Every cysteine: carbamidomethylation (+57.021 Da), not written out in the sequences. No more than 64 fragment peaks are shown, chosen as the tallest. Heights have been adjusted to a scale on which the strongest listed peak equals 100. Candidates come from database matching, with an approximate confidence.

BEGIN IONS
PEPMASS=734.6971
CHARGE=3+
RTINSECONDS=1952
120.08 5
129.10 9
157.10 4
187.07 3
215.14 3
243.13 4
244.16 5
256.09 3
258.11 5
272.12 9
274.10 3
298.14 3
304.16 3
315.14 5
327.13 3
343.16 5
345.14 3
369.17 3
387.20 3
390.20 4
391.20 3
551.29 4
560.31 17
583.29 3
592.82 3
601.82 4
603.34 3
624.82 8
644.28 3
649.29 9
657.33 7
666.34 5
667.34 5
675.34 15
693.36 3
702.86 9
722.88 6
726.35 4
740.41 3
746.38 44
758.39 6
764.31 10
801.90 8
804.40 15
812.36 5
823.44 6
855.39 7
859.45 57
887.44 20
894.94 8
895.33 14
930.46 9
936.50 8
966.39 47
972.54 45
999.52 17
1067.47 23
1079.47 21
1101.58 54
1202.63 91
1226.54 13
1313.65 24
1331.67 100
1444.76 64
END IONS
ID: GVDAAADSALETELLADQKER
Chance of being right: 99%
Mods: none | Theoretical neutral mass: 2201.0812 Da | Precursor mass error: -5.3 ppm | Intensity explained: 68% | Bonds covered: 16 of 20 | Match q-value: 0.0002 | Protein match: anthranilate synthase (PPAR00522_LOCUS17232, A0A7S0YMU6) | Position in protein: 411-431 | Neutral mass: 2201.069 Da | Order not shown by the fragments: G1-V2, A6-D7, Q18-K19, E20-R21
Peak assignments: {"129.10": "a2", "157.10": "b2", "187.07": "DA internal", "215.14": "LE-28 internal", "243.13": "LE internal", "256.09": "ADS-18 internal", "258.11": "DAA internal", "272.12": "b3", "274.10": "ADS internal", "304.16": "y2", "343.16": "b4", "345.14": "AADS internal", "551.29": "y9^2", "560.31": "y4", "592.82": "y10-18^2", "601.82": "y10^2", "657.33": "y5-18", "666.34": "y11^2", "675.34": "y5", "722.88": "y12^2", "746.38": "y6", "758.39": "y13^2", "801.90": "y14^2", "859.45": "y7", "894.94": "y16^2", "930.46": "y17^2", "972.54": "y8", "1101.58": "y9", "1202.63": "y10", "1313.65": "y11-18", "1331.67": "y11", "1444.76": "y12"}

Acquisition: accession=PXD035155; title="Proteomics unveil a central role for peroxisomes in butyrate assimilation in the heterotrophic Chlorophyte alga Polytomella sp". The material is from Polytomella sp. SAG 198.80. Conditions of this sample: strain: SAG 198.80; material: cells; medium: HAP medium with acetate (1 gC/L); time: exponential growth phase. The digesting enzyme was trypsin. Data were collected on Q Exactive HF.